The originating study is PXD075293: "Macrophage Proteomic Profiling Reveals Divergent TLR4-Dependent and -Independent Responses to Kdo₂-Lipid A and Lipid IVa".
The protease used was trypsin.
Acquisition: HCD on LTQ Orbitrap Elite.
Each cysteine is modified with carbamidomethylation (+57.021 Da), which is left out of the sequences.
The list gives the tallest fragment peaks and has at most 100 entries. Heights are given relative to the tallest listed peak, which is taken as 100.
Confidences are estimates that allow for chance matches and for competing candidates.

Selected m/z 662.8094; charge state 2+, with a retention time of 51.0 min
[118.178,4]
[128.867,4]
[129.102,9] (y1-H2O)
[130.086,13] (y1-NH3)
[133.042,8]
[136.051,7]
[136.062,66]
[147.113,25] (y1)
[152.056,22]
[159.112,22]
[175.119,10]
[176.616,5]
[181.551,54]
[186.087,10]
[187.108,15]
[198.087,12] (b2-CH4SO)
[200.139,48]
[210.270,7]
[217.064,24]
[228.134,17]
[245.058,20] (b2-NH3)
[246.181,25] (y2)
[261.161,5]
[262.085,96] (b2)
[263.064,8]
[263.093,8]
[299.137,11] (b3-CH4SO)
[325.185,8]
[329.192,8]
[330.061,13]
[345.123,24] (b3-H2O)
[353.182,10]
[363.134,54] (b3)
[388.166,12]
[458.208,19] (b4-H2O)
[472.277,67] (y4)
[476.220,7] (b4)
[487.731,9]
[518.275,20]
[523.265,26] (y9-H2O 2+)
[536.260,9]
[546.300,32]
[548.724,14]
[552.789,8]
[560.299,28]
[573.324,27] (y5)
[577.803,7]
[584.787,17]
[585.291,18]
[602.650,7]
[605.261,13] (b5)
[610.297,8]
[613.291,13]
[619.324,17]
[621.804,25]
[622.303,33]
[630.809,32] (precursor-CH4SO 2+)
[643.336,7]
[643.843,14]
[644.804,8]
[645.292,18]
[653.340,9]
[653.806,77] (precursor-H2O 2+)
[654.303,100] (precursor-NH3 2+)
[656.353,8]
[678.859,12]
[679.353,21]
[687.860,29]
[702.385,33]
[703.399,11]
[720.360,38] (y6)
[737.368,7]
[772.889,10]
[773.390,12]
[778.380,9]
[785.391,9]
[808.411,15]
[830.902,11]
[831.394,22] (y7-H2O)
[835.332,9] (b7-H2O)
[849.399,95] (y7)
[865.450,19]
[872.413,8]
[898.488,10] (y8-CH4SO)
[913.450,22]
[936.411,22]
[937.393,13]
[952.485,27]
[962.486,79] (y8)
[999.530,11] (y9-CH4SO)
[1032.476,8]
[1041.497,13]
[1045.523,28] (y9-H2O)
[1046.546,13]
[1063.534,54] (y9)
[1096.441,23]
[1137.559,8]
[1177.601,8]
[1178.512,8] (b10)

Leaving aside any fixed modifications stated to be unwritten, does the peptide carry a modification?
Yes, this peptide has oxidation on M1 and oxidation on M6.

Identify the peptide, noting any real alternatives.
M[Oxidation]NTLEM[Oxidation]TPEVK
Conf.: 99%
Could also be: none found

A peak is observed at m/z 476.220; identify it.
m/z 476.220: b4, the first 4 residues (MNTL), charge 1+.

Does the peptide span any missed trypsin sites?
Zero missed sites.